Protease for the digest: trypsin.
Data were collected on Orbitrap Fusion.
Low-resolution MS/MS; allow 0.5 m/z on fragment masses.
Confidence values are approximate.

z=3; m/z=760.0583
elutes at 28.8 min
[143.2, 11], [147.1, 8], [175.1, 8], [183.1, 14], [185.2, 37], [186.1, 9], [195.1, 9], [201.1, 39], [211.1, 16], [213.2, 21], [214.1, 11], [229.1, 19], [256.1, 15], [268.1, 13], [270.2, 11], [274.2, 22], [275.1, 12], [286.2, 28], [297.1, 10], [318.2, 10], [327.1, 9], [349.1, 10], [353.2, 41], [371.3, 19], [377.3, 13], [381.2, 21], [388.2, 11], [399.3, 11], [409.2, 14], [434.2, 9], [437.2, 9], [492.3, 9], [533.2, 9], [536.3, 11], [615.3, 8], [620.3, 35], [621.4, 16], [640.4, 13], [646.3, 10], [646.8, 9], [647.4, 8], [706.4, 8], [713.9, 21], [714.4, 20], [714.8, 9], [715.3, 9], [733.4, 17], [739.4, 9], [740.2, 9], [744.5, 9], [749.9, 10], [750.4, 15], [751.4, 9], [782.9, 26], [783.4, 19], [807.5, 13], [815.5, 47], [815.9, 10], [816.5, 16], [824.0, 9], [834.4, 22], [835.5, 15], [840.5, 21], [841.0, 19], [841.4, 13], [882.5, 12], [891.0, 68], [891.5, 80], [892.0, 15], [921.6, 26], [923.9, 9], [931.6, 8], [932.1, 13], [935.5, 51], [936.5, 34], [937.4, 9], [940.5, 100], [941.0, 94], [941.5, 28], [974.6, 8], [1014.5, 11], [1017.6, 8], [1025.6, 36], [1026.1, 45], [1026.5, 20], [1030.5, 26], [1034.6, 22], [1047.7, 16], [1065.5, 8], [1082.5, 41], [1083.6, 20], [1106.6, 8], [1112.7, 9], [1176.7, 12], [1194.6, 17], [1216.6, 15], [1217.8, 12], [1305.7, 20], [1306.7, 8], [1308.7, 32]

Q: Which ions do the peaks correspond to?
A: y17++ 940.5, y16++ 891.0, y7 815.5, a2 201.1, y19++ 1025.6, b3 286.2, y9 1030.5, y14++ 782.9, y15++ 840.5, b7 714.4, b2 229.1, b2-H2O 211.1, y11 1216.6, y3 377.3, b3-H2O 268.1, y11 M+1 1217.8, b4 399.3, y13++ 739.4, y4 492.3, y1 175.1

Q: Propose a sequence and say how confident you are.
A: EVGIVTDSNFGESKPLIDTTR
Estimated confidence: 0.99
Competing matches: n/a

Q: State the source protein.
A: Aspartokinase (Nmar_1754, A9A2X3), residues 153 to 173.

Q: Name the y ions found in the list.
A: y1, y3, y4, y7, y9, y11, y13, y14, y15, y16, y17 and y19.